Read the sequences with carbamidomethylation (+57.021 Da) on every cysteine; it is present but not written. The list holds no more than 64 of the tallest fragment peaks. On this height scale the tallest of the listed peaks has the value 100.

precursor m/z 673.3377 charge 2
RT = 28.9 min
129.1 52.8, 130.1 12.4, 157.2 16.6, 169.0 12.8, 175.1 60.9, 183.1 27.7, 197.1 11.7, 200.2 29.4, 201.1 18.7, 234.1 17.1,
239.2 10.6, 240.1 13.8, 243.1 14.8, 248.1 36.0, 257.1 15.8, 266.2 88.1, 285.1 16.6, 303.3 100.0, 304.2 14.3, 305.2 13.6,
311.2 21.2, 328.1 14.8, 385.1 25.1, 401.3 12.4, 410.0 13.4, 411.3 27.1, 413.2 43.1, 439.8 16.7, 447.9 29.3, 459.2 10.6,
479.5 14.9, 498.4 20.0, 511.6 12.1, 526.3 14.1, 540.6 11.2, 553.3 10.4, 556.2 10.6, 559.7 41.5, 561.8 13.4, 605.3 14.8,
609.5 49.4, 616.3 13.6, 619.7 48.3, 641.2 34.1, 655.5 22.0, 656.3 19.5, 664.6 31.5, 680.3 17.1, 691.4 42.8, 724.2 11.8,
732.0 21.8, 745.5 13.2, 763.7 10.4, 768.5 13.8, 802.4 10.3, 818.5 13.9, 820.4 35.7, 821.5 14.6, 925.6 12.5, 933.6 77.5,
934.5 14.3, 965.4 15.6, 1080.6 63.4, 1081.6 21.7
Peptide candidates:
  GAHFIELCDKR, probability 99%
Mods: only the fixed ones
Calculated monoisotopic mass: 1344.6609 Da
Error: -0.0 ppm
Share of listed intensity explained: 50%
From protein: Carboxyl transferase domain protein (MSMEG_4717, A0R1D9)
Residues: 342-352
Protein's organism: Mycolicibacterium smegmatis
Order taken from the database: G1-A2, C8-D9
Peak labels: 175.1 [y1+] | 303.3 [y2+] | 691.4 [y5+] | 820.4 [y6+] | 933.6 [y7+] | 1080.6 [y8+] | 609.5 [y9++] | 129.1 [b2+] | 266.2 [b3+] | 413.2 [b4+] | 526.3 [b5+] | 655.5 [b6+] | 768.5 [b7+] | 157.2 [y1-H2O+] | 248.1 [b3-H2O+] | 664.6 [parent-H2O++] | 821.5 [y6+ 13C] | 934.5 [y7+ 13C] | 1081.6 [y8+ 13C]

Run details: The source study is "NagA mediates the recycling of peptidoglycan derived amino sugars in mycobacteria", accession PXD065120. Taxonomy: Mycolicibacterium smegmatis. Sample conditions: material: whole cells; medium: Middlebrook 7H9; time: mid-exponential phase (OD600 0.8); genotype: nagA deletion mutant. The digestion used trypsin. Note that the instrument was Orbitrap Fusion. Fragment m/z values are accurate only to about 0.5.